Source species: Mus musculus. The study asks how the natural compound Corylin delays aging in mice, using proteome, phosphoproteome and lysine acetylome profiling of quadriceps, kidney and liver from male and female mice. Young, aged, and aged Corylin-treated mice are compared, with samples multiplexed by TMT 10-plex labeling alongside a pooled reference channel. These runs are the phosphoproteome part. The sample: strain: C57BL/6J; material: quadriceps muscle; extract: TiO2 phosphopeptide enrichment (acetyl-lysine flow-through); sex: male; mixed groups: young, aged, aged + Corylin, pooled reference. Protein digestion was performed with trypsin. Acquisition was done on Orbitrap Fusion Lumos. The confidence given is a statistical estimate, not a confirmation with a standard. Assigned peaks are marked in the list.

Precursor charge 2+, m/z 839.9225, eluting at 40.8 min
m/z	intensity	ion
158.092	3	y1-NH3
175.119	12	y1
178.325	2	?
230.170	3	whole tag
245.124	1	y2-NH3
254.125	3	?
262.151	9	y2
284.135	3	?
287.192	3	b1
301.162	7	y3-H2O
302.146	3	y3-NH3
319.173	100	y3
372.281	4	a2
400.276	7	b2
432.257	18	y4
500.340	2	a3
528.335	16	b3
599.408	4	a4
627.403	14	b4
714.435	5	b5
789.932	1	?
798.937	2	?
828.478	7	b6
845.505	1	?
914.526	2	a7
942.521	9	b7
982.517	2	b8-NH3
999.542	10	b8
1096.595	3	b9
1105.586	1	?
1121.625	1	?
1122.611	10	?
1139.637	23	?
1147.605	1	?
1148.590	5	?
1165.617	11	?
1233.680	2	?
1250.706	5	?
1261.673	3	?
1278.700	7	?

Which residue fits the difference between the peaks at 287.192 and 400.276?
That is a gap of 113.084, so it matches leucine or isoleucine (L/I) (residue mass 113.084).

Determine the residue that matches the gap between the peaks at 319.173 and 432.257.
The two peaks differ by 113.084; this matches leucine or isoleucine (L/I), residue mass 113.084.

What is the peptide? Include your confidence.
(tmt)-GIQVSNNGPC(triox)LGSR - 0.90

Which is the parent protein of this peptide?
Long-chain-fatty-acid--CoA ligase 1 (Acsl1, P41216), residues 100 to 113.